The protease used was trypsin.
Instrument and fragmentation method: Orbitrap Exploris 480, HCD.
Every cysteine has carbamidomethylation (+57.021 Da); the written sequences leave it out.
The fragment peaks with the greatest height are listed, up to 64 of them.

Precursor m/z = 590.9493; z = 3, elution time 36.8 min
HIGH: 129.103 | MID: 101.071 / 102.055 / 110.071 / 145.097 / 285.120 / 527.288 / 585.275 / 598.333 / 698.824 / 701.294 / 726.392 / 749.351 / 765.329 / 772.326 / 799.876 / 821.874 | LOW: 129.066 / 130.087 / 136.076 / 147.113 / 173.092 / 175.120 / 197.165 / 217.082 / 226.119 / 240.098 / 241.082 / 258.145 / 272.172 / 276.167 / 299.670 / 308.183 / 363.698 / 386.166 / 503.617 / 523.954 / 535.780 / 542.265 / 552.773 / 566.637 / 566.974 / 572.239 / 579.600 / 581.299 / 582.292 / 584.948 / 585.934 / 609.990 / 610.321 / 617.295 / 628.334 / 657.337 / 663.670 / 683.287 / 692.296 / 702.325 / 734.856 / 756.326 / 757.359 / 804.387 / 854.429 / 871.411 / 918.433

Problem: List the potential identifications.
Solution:
  TATTYESVEGGENRTR (99%)

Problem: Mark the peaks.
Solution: 175.120 -> y(1); 276.167 -> y(2); 918.433 -> y(8); 552.773 -> y(10)(2+); 617.295 -> y(11)(2+); 698.824 -> y(12)(2+); 749.351 -> y(13)(2+); 799.876 -> y(14)(2+); 173.092 -> b(2); 657.337 -> y(5)-H2O; 145.097 -> a(2); 584.948 -> p-H2O(3+); 585.275 -> p-NH3(3+); 102.055 -> imm E; 136.076 -> imm Y

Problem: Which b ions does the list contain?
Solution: b2.

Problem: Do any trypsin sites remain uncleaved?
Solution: The chain stayed uncut after R14, which makes 1.

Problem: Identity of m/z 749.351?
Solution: m/z 749.351, ion y(13)(2+), the last 13 residues (TYESVEGGENRTR), charge 2+.